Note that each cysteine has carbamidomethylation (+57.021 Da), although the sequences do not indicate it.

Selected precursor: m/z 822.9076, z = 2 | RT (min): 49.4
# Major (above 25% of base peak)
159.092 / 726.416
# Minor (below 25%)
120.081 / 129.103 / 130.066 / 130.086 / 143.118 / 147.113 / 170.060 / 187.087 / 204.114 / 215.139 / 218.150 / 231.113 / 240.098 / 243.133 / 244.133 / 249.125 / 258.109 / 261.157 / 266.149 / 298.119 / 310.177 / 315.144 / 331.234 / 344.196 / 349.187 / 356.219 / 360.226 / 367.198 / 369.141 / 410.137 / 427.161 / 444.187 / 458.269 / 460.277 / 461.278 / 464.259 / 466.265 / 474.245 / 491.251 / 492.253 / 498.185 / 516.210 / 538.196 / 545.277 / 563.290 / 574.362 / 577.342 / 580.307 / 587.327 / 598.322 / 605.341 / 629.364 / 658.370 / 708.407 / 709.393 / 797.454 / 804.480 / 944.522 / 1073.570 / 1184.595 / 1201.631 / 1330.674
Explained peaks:
- 147.113: y1
- 261.157: y2
- 360.226: y3
- 461.278: y4
- 629.364: y6
- 726.416: y7
- 797.454: y8
- 944.522: y9
- 1073.570: y10
- 1201.631: y11
- 1330.674: y12
- 315.144: b2
- 444.187: b3
- 129.103: y1-18
- 130.086: y1-17
- 244.133: y2-17
- 708.407: y7-18
- 709.393: y7-17
- 464.259: y9-17^2+
- 1184.595: y11-17
- 298.119: b2-17
- 427.161: b3-17
- 240.098: internal-QE-18
- 258.109: internal-QE
- 266.149: internal-APP
- 367.198: internal-PPAT
- 466.265: internal-PPATV
- 580.307: internal-PPATVN
- 120.081: imm F
- 159.092: imm W
Best hit: WQEQEFAPPATVNK [near certain, 99%]
Modifications: none
Monoisotopic mass: 1643.7944 Da
Share of listed intensity explained: 63%
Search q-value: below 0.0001
Protein match: Heat shock protein 22 (Hsp22, P02515)
Location: 48-61
Taxon: Drosophila melanogaster

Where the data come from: The sample was taken from Drosophila melanogaster. Experimental condition: material: flight muscle. Digestion of the proteins employed trypsin. Mass spectrometer Q Exactive HF, fragmentation HCD.